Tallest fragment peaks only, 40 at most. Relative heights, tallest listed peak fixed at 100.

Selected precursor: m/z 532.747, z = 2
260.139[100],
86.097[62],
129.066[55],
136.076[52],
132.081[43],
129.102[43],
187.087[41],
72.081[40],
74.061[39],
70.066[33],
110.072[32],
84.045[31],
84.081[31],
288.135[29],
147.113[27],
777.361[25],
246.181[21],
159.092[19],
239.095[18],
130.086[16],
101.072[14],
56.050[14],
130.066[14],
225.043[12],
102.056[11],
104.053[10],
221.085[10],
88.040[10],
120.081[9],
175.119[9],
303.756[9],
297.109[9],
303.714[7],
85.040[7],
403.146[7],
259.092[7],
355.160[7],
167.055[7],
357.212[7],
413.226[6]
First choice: TWGSEEEVK
Chance of being right: 0.90
Modifications: none | Formula: C46H69N11O18 | Calculated mass: 1063.4822 Da | Intensity explained: 47% | Bonds covered: 3 of 8 | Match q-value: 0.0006 | Protein: Arginine--tRNA ligase (argS, A0ABM9MSD0) | Protein positions: 174-182 | Protein's organism: Fructobacillus tropaeoli | Precursor neutral mass: 1063.479 Da | Residues the ladder does not order: T1-W2, G3-E7
Fragment ions: y(1) = 147.113; y(2) = 246.181; y(7) = 777.361; b(2) = 288.135; y(1)-H2O = 129.102; y(1)-NH3 = 130.086; y(3)-H2O = 357.212; a(1) = 74.061; a(2) = 260.139; int(GSEE) = 403.146; imm(V) = 72.081; imm(E-H2O) = 84.045; imm(K-NH3) = 84.081; imm(E) = 102.056; imm(W) = 159.092

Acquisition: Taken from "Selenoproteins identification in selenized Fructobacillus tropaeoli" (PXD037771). Species: Fructobacillus tropaeoli. Proteolytic enzyme: trypsin. Instrument and fragmentation method: Q Exactive HF, HCD.